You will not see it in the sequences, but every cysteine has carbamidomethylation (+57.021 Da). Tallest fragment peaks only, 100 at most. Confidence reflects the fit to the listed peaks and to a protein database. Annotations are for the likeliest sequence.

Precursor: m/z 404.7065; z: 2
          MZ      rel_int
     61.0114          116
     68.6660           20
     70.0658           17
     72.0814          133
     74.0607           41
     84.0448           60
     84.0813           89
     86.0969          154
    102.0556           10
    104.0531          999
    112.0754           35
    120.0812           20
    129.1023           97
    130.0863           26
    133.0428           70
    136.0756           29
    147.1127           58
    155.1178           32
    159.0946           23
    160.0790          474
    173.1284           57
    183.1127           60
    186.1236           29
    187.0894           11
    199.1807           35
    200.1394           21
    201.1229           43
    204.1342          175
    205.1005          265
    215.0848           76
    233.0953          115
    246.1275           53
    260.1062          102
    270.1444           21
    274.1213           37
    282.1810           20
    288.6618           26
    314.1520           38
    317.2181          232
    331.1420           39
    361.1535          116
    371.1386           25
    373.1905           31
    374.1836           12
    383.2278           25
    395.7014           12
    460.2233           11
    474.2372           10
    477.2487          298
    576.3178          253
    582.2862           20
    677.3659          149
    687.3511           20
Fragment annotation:
y1+ +K 147.1127
y2+ +G 204.1342
y3+ +L 317.2181
y4+ +C 477.2487
y5+ +V 576.3178
y5++ 288.6618
y6+ +T 677.3659
b2+ +MT 233.0953
y1-H2O+ 129.1023
y1-NH3+ 130.0863
y2-H2O+ 186.1236
y4-NH3+ 460.2233
b2-H2O+ 215.0848
b3-H2O+ 314.1520
a2+ 205.1005
p-H2O++ 395.7014
int. TV-CO 173.1284
int. TV-H2O 183.1127
int. TV 201.1229
int. CL-CO 246.1275
int. VC 260.1062
int. CL 274.1213
int. CLG 331.1420
int. TVC 361.1535
int. VCL 373.1905
int. TVCL 474.2372
immonium V 72.0814
immonium T 74.0607
immonium K-NH3 84.0813
immonium L/I 86.0969
immonium M 104.0531
immonium C(cam) 133.0428
Candidate sequences: {"MTVCLGK": "very strong, 99%"}
Monoisotopic mass: 807.3983 Da; Mass error: +0.2 ppm; Explained intensity: 79%; Backbone bonds with an ion: 6 of 6; Precursor neutral mass: 807.398 Da; Order not fixed by the main ion series: none

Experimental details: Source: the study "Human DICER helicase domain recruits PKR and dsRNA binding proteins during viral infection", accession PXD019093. Sampled organism(s): Homo sapiens. Sample details: material: cell lysate; treatment: Sindbis virus (SINV-GFP) infection; extract: anti-HA immunoprecipitation. The experiment used Q Exactive as its mass spectrometer.